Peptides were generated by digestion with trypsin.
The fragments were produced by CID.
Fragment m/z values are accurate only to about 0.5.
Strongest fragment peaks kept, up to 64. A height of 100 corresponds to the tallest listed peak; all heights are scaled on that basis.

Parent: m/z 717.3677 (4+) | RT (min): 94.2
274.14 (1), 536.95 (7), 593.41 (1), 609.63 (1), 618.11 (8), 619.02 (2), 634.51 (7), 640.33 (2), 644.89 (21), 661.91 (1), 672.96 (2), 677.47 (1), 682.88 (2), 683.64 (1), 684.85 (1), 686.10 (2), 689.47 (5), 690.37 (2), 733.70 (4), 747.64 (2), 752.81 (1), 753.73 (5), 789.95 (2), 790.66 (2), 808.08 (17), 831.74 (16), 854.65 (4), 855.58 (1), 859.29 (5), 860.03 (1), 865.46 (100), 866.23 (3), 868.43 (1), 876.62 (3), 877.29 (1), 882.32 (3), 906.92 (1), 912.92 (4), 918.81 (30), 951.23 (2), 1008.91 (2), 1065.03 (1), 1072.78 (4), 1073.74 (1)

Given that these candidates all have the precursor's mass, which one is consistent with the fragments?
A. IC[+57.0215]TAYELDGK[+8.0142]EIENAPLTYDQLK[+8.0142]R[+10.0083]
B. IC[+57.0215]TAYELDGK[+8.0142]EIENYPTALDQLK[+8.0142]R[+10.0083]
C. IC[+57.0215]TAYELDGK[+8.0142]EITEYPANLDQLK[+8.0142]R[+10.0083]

C: IC[+57.0215]TAYELDGK[+8.0142]EITEYPANLDQLK[+8.0142]R[+10.0083].

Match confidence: 99%
Matched peaks: 536.95 (y9^2+), 634.51 (y16^3+), 644.89 (b11^2+), 672.96 (y17^3+), 682.88 (y11^2+), 733.70 (y12^2+), 753.73 (y19^3+), 808.08 (y20^3+ or b14-17^2+), 831.74 (y21^3+), 854.65 (y14^2+), 865.46 (y22^3+), 918.81 (y23^3+), 951.23 (y16^2+), 1072.78 (y9), 1073.74 (y9 M+1)